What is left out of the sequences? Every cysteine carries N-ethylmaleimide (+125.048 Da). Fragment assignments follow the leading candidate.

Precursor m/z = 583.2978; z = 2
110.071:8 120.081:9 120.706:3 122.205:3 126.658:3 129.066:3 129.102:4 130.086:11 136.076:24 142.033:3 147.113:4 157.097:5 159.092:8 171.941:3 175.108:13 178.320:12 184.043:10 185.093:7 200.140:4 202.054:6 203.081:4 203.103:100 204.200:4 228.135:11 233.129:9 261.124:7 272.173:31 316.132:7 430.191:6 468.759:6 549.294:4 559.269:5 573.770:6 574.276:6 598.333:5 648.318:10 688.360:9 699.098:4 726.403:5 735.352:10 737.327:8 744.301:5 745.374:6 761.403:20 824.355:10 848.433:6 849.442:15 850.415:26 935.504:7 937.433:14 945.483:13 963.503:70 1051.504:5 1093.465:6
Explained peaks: none made
Assignment: not identified

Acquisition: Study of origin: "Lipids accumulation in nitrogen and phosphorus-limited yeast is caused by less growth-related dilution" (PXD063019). The study's record names Yarrowia lipolytica and Rhodotorula toruloides. Proteins were subjected to digestion with trypsin. Method used for fragmentation: HCD.